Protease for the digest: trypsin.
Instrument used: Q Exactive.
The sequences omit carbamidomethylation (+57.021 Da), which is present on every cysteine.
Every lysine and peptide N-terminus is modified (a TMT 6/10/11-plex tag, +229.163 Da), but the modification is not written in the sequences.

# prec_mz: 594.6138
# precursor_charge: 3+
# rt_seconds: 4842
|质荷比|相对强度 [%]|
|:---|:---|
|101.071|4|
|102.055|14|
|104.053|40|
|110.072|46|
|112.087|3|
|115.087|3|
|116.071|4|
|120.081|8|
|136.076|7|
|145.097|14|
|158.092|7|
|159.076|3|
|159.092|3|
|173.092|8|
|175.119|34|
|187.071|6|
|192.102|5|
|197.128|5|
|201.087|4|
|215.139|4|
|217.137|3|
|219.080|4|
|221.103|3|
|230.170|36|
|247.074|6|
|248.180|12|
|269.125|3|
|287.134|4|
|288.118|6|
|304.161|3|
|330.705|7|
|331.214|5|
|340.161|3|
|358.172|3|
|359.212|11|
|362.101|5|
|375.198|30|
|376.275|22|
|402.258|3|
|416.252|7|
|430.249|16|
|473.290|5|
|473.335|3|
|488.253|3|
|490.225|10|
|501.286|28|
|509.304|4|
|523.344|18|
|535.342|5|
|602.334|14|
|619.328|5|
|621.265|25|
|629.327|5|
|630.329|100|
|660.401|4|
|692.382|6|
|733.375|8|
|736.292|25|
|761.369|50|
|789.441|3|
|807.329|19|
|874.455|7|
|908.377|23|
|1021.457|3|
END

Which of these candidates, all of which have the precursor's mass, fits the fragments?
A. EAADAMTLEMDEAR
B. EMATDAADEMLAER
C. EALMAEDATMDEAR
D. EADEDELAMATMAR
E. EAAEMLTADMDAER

E, EAAEMLTADMDAER. Count of matched b and y ions: 7 for A, 5 for B, 8 for C, 3 for D and 15 for E.

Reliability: almost certain
Peak annotations:
| m/z | ion |
|---|---|
| 102.055 | imm(E) |
| 104.053 | imm(M) |
| 112.087 | imm(R-NH3) |
| 145.097 | int(TA-CO) |
| 158.092 | y1-NH3 |
| 159.076 | int(AD-CO) |
| 173.092 | int(TA) |
| 175.119 | y1 |
| 187.071 | int(AD) |
| 197.128 | int(LT-H2O) |
| 201.087 | int(AE) |
| 215.139 | int(LT) |
| 219.080 | int(DM-CO) |
| 230.170 | cleaved tag |
| 247.074 | int(DM) |
| 287.134 | y2-NH3 |
| 288.118 | int(TAD) |
| 304.161 | y2 |
| 331.214 | a1 |
| 358.172 | y3-NH3 |
| 359.212 | b1 |
| 362.101 | int(DMD) |
| 375.198 | y3 |
| 402.258 | a2 |
| 430.249 | b2 |
| 473.290 | a3 |
| 490.225 | y4 |
| 501.286 | b3 |
| 602.334 | a4 |
| 621.265 | y5 |
| 630.329 | b4 |
| 733.375 | a5 |
| 736.292 | y6 |
| 761.369 | b5 |
| 807.329 | y7 |
| 874.455 | b6 |
| 908.377 | y8 |
| 1021.457 | y9 |